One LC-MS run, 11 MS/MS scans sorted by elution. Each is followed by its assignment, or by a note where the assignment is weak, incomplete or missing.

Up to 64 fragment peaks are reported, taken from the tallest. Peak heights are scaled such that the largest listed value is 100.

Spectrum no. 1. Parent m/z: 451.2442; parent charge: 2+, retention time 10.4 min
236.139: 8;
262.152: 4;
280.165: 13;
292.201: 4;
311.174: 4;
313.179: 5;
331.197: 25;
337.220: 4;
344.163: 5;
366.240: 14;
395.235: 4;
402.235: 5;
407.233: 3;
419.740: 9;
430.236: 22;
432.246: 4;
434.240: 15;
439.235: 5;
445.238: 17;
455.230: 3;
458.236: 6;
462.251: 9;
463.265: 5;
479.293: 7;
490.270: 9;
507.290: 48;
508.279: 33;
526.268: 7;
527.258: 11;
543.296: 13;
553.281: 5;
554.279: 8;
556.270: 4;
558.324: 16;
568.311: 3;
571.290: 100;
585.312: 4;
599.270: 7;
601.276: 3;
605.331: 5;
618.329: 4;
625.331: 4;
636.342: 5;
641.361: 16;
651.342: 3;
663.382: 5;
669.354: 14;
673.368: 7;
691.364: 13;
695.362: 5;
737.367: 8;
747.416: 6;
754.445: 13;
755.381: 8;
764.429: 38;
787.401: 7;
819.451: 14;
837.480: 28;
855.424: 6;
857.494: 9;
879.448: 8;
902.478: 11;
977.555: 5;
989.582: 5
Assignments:
331.197	y3+ +PSK
445.238	y4+ +N
558.324	y5+ +I
641.361	y6+ +T(-18.01)
754.445	y7+ +L
344.163	b3+ +M(+15.99)LT(-18.01)
571.290	b5+ +IN
755.381	b7+ +PS
280.165	b3-CH4SO+
439.235	b4-H2O+
507.290	b5-CH4SO+
553.281	b5-H2O+
737.367	b7-H2O+
543.296	a5+
Candidates, best first:
- M(+15.99)LT(-18.01)INPSK 0.90

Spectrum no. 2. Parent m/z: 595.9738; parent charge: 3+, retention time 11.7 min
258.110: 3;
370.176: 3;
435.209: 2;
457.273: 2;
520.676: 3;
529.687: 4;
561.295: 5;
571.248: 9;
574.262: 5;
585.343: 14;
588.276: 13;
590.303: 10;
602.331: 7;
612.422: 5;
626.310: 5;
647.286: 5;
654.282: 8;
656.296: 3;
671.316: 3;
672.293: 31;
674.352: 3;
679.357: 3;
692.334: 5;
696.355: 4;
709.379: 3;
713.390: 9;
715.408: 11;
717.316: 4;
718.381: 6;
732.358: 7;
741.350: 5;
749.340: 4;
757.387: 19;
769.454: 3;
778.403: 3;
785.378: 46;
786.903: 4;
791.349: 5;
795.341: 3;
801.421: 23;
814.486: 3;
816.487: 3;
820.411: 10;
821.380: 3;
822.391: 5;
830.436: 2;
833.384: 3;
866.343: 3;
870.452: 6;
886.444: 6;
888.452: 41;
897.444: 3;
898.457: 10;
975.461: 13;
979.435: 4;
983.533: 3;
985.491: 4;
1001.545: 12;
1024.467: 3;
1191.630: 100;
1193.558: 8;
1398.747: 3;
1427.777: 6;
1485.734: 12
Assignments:
585.343	y5+
801.421	y7+ +SE
888.452	y8+ +S
1001.545	y9+ +L
1427.777	y13+
571.248	b5+
672.293	b6+ +T
785.378	b7+ +L
898.457	b8+ +L
985.491	b9+ +S
1485.734	b13+
820.411	b15++ +PG
870.452	y8-H2O+
983.533	y9-H2O+
654.282	b6-H2O+
757.387	a7+
590.303	precursor-NH3+++
258.110	internal EQ
Candidates, best first:
- (+27.99)-SSRPDTLLSSEQRPGK 0.60
- S(+27.99)SRPDTLLSSEQRPGK 0.10
- SS(+27.99)RPDTLLSSEQRPGK 0.10
- anything else 0.20
The peaks do not settle the modification site.

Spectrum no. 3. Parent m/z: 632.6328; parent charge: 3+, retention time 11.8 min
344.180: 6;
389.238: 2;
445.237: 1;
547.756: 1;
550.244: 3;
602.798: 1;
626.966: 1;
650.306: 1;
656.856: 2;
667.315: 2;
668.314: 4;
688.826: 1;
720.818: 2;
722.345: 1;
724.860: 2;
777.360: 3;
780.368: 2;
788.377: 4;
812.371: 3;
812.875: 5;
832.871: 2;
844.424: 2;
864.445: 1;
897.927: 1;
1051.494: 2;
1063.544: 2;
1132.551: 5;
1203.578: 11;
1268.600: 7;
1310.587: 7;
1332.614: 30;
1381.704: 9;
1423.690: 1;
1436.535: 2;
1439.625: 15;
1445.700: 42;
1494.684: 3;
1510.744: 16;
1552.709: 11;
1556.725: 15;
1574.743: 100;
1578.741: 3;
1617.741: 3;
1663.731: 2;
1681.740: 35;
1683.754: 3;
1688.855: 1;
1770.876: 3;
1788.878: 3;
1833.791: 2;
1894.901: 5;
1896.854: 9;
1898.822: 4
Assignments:
389.238	y3+ +LEK
1310.587	y11+
1439.625	y12+ +E
1552.709	y13+ +I
1681.740	y14+ +E
897.927	y15++ +L
344.180	b3+ +TLE
1663.731	y14-H2O+
832.871	y14-NH3++
626.966	precursor-NH3+++
Candidates, best first:
- TLEIEAC(+57.02)RGM(+31.99)NEALEK 0.35
- anything else 0.65

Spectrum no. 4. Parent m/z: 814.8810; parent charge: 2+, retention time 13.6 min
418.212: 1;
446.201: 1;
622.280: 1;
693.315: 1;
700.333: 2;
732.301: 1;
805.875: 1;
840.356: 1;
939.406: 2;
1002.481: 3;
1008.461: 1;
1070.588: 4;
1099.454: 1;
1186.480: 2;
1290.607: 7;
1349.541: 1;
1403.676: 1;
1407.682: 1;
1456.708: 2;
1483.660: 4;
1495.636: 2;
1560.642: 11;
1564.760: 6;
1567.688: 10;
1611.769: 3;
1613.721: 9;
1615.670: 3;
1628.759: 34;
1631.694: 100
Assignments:
1008.461	y9+
1290.607	y12+ +PNA
1403.676	y13+ +L
1483.660	y14-NH3+
418.212	b4-H2O+
805.875	precursor-H2O++
1628.759	precursor+
Candidates, best first:
- QD(-18.01)LPNAM(+15.99)NAAEITDK 0.35
- anything else 0.65

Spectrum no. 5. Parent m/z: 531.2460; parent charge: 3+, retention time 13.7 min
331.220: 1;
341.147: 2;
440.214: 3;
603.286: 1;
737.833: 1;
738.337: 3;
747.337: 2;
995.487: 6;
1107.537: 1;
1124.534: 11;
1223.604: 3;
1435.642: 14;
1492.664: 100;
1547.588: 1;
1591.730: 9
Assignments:
331.220	y2+ +RR
995.487	y8+
1124.534	y9+ +E
1223.604	y10+ +V
1435.642	y12+ +D(-18.01)D
1492.664	y13+ +G
603.286	y5-NH3+
737.833	y13-H2O++
1591.730	precursor+
Candidates, best first:
- VGD(-18.01)DVEFEVSSDRR 0.20
- VGDD(-18.01)VEFEVSSDRR 0.20
- anything else 0.60
The peaks do not settle the modification site.

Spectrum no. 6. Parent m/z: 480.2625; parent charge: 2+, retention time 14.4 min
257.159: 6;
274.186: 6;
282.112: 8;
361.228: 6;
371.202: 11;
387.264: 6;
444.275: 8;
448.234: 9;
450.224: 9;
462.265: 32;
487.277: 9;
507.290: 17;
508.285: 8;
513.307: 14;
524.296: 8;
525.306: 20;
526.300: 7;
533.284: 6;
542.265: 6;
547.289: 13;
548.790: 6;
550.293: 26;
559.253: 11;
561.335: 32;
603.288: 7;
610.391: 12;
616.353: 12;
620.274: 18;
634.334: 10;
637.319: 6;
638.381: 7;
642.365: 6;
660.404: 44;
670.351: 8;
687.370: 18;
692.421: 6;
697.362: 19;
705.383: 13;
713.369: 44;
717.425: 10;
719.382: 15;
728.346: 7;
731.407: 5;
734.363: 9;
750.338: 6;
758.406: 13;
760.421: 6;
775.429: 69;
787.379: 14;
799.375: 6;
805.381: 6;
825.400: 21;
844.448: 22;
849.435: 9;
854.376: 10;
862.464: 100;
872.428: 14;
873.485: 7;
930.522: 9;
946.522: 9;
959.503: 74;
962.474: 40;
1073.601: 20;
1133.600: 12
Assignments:
274.186	y2+ +VR
462.265	y4+ +TS
561.335	y5+ +V
660.404	y6+ +V
775.429	y7+ +D
862.464	y8+ +S
257.159	y2-NH3+
758.406	y7-NH3+
844.448	y8-H2O+
282.112	b3-H2O+
Candidates, best first:
- PSDVVTSVR 0.99

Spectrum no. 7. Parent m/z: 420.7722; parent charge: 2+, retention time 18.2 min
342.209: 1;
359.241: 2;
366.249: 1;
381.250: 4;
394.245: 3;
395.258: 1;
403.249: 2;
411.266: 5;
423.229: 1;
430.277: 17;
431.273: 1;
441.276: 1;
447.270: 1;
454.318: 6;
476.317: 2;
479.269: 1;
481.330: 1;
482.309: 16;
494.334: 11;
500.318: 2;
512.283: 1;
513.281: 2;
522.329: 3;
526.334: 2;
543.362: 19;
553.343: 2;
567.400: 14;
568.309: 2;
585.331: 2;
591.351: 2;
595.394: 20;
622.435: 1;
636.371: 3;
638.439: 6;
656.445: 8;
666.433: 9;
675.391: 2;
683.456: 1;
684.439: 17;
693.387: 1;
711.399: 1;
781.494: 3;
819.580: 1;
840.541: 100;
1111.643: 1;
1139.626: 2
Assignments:
359.241	y3+ +LAR
430.277	y4+ +A
543.362	y5+ +L
656.445	y6+ +I
482.309	b4+
595.394	b5+ +L
666.433	b6+ +A
526.334	y5-NH3+
394.245	b3-NH3+
567.400	a5+
638.439	a6+
840.541	precursor+
Candidates, best first:
- (+27.99)-RILALAR 0.85
- anything else 0.15

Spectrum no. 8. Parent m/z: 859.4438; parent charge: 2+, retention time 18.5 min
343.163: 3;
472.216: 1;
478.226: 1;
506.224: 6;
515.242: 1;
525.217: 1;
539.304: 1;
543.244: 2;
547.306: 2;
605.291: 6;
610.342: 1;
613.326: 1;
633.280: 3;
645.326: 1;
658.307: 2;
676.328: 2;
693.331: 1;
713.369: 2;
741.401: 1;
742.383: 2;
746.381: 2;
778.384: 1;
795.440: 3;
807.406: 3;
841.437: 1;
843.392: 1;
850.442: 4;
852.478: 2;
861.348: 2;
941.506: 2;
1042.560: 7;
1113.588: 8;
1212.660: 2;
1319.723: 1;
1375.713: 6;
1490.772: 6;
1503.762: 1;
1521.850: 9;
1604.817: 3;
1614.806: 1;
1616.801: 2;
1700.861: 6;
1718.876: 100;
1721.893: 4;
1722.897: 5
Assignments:
547.306	y5+
741.401	y6+ +H(+57.02)
941.506	y8+ +SI
1042.560	y9+ +T
1113.588	y10+ +A
1212.660	y11+ +V
1375.713	y12+ +Y
1490.772	y13+ +D
343.163	b3+ +NLD
506.224	b4+ +Y
605.291	b5+ +V
676.328	b6+ +A
658.307	b6-H2O+
478.226	a4+
850.442	precursor-H2O++
Candidates, best first:
- NLDYVATSIH(+57.02)EAVTK 0.90

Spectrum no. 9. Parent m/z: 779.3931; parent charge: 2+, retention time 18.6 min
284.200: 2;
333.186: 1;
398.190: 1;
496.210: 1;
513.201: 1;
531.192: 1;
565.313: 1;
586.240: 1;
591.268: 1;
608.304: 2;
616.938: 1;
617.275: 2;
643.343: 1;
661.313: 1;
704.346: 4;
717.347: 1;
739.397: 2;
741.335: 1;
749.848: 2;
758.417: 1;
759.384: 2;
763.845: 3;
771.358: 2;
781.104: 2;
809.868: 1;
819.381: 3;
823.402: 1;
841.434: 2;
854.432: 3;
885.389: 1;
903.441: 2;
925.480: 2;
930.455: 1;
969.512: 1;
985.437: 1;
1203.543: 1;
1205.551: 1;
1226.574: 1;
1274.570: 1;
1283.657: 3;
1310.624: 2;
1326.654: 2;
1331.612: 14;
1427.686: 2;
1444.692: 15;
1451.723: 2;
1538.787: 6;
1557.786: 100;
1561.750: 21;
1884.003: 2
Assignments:
333.186	y3+ +TGR
591.268	y5+ +EE
704.346	y6+ +L
819.381	y7+ +D
1203.543	y11+
1274.570	y12+ +A
1331.612	y13+ +G
1444.692	y14+ +L
284.200	b3+ +ILG
739.397	b8+
854.432	b9+ +D
1326.654	b13+
1427.686	y14-NH3+
Candidates, best first:
- ILGAD(-18.01)TSVDLEETGR 0.35
- ILGADT(-18.01)SVDLEETGR 0.30
- ILGADTS(-18.01)VDLEETGR 0.25
The peaks do not settle the modification site.

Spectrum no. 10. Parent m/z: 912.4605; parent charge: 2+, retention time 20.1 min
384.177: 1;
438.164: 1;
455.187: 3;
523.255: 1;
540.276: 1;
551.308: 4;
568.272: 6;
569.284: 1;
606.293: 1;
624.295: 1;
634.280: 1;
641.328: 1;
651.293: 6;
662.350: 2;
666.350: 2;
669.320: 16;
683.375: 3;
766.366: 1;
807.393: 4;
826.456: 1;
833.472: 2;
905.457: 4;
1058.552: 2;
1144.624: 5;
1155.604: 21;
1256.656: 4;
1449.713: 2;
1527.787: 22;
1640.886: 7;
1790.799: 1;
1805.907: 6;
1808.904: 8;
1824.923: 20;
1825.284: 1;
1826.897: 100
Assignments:
662.350	y5+
1058.552	y9+
1155.604	y10+ +P
1256.656	y11+ +T
455.187	b5+
568.272	b6+ +L
669.320	b7+ +T
766.366	b8+ +P
438.164	b5-NH3+
540.276	a6+
641.328	a7+
Candidates, best first:
- DGPNALTPPPTTPEW(+3.99)VK 0.35
- anything else 0.65

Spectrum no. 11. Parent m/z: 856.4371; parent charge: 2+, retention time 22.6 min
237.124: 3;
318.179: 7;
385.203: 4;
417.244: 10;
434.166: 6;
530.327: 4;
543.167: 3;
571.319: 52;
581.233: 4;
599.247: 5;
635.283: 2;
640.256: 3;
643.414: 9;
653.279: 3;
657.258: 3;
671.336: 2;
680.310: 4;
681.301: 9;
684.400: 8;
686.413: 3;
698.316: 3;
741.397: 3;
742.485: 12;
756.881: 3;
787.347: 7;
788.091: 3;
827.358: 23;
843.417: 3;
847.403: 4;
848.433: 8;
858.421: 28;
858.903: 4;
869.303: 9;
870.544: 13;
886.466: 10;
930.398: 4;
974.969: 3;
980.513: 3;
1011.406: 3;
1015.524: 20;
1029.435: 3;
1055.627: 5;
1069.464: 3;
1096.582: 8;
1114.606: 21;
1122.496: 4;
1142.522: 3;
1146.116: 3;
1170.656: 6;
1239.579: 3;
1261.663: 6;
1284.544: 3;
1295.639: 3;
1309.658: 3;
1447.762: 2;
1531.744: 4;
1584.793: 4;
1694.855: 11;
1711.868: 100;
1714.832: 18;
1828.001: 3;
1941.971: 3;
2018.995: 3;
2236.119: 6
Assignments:
318.179	y3+ +GNK
417.244	y4+ +V
530.327	y5+ +L
643.414	y6+ +I
742.485	y7+ +V
870.544	y8+ +Q
1055.627	y10+ +NA
1170.656	y11+ +D
1447.762	y13+ +SW(+3.99)
657.258	b5+
1069.464	b9+
1295.639	b11+ +IL
237.124	a2+
1711.868	precursor+
Candidates, best first:
- TYSW(+3.99)DNAQVILVGNK 0.20
- TYSW(+3.99)DNAQVLLVGNK 0.20
- anything else 0.60
The sequence fits with Ile and with Leu.

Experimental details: Organism: Mus musculus. Brain tissue sonicated in urea/SDS lysis buffer, lipid and nucleic acid removal, pre-clearing, enrichment of azide-labelled proteins on DBCO agarose beads, digestion, desalting; nanoElute C18 25 cm, 32 min gradient, timsTOF Pro DDA-PASEF. Recorded for this sample: extract: BONCAT-labelled protein enrichment (DBCO beads). Enzyme: trypsin. Measured on timsTOF Pro.